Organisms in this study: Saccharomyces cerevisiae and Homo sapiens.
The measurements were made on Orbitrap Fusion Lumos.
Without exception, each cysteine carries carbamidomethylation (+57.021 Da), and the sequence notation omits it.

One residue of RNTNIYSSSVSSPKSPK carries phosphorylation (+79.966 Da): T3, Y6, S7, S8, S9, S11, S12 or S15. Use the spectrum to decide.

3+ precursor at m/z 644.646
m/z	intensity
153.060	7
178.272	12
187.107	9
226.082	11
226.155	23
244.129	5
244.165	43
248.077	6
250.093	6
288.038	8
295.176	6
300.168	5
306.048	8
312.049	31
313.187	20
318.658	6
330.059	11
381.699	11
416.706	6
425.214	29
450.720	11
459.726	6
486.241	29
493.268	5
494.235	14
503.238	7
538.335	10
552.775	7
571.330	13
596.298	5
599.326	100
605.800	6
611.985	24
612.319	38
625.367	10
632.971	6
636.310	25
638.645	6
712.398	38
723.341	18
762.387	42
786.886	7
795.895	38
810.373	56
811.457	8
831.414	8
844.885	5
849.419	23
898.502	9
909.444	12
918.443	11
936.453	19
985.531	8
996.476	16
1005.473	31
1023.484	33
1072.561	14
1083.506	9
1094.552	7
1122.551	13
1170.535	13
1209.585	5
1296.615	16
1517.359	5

With the modification on S15 there is a fit to y5(2+) at 318.658, y5 at 636.310 and b12 at 1296.615; with it on S12 there is not. Ion evidence (y5 at 636.310, y6 at 723.341 and b12 at 1296.615) fits S15, not S11. Ion(s) y5 at 636.310, y7 at 810.373 and b9 at 1023.484: match for S15, no match for S9. Assigned site S15: RNTNIYSSSVSSPKS[+79.9663]PK.

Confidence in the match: 99%
Fragment matches: 244.165 (y2), 636.310 (y5), 318.658 (y5(2+)), 723.341 (y6), 810.373 (y7), 909.444 (y8), 996.476 (y9), 1083.506 (y10), 1170.535 (y11), 486.241 (b4), 599.326 (b5), 300.168 (b5(2+)), 762.387 (b6), 381.699 (b6(2+)), 849.419 (b7), 425.214 (b7(2+)), 936.453 (b8), 1023.484 (b9), 1122.551 (b10), 1209.585 (b11), 1296.615 (b12), 844.885 (b15(2+)), 226.155 (y2-H2O), 313.187 (y3-H3PO4), 538.335 (y5-H3PO4), 625.367 (y6-H3PO4), 712.398 (y7-H3PO4), 898.502 (y9-H3PO4), 985.531 (y10-H3PO4), 493.268 (y10-H3PO4(2+)), 1072.561 (y11-H3PO4), 918.443 (b8-H2O), 459.726 (b8-H2O(2+)), 1005.473 (b9-H2O), 503.238 (b9-H2O(2+)), 552.775 (b10-H2O(2+)), 795.895 (b15-H3PO4(2+)), 571.330 (a5), 1094.552 (a10), 611.985 (prec-H3PO4(3+)), 638.645 (prec-H2O(3+)), 187.107 (int(SV)), 612.319 (prec-H3PO4(3+) M+1)